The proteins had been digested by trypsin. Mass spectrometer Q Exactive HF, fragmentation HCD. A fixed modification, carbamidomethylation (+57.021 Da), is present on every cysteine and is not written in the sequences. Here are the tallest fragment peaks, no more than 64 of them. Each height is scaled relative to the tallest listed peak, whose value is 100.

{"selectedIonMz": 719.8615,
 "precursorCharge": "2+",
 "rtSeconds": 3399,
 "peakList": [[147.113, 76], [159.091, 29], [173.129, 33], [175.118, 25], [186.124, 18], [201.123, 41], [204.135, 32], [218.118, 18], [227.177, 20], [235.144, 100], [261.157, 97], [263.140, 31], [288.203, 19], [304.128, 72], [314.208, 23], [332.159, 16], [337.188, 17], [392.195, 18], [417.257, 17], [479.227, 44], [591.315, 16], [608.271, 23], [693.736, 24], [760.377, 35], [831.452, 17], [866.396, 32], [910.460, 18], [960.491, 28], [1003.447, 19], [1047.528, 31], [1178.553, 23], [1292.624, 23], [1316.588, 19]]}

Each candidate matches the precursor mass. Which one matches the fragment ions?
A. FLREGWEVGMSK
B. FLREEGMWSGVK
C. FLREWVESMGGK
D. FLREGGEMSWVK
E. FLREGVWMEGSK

C = FLREWVESMGGK.

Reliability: confident
Peak assignments: 261.157: b2+ | 147.113: y1+ | 479.227: y5+ | 204.135: y2+ | 1047.528: b8+ | 159.091: immonium W | 960.491: b7+ | 608.271: y6+ | 1178.553: b9+ | 1292.624: b11+ | 392.195: y4+ | 186.124: y2-H2O+ | 831.452: b6+ | 417.257: b3+